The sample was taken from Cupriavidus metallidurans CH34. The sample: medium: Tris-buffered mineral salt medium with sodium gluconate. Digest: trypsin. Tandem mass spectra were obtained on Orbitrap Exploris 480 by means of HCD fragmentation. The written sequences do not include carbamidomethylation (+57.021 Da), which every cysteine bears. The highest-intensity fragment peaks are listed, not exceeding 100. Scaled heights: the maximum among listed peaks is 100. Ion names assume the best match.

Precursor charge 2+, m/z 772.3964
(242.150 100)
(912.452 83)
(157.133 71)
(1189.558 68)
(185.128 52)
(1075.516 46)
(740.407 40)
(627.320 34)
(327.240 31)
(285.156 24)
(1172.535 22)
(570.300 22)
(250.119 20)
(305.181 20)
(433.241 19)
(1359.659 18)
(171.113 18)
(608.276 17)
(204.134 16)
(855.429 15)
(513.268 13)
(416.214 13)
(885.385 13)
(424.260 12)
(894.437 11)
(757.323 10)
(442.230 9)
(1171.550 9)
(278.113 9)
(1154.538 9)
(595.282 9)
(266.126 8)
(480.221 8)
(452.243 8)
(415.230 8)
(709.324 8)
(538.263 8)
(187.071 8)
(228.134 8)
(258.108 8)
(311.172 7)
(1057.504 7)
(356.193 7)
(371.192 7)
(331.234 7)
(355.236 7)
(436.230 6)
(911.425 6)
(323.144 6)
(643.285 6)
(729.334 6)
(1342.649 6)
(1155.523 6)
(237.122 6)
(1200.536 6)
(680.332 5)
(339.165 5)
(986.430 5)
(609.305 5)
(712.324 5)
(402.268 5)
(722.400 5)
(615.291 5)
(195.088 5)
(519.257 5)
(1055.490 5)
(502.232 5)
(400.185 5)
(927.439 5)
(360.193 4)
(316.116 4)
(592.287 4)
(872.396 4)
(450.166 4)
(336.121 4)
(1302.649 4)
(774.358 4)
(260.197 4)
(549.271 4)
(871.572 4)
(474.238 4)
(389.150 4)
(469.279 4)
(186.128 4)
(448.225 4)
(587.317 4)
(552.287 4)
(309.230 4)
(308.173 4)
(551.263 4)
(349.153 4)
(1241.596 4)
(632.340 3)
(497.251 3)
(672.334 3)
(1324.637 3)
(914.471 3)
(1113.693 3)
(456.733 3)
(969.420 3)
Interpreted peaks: 204.13 y2, 305.18 y3, 433.24 y4, 570.30 y5, 627.32 y6, 740.41 y7, 855.43 y8, 912.45 y9, 456.73 y9^2+, 1075.52 y10, 538.26 y10^2+, 1189.56 y11, 595.28 y11^2+, 1302.65 y12, 1359.66 y13, 680.33 y13^2+, 185.13 b2, 242.15 b3, 355.24 b4, 469.28 b5, 632.34 b6, 415.23 y4-H2O, 416.21 y4-NH3, 552.29 y5-H2O, 609.31 y6-H2O, 722.40 y7-H2O, 894.44 y9-H2O, 1057.50 y10-H2O, 1171.55 y11-H2O, 1172.54 y11-NH3, 1342.65 y13-NH3, 672.33 b7-NH3, 157.13 a2, 327.24 a4, 171.11 int(LG), 195.09 int(GH), 228.13 int(IN), 250.12 int(NY-CO), 266.13 int(HQ), 278.11 int(NY), 285.16 int(GIN), 308.17 int(LGH), 323.14 int(GHQ), 336.12 int(YGD), 436.23 int(LGHQ)
Proposed peptide: ALGINYGDLGHQTGK
Probability correct: 0.99
Other candidates: none found
Mods: none; Elemental formula: C67H106N20O22; Calculated monoisotopic mass: 1542.7791 Da; Protein: ABC transporter, periplasmic substrate-binding protein (Rmet_1211, Q1LP29); Residues: 258-272; Precursor neutral mass: 1542.778 Da; Termini: one end was not made by the enzyme; Stretches of unproven order: A1-L2, G14-K15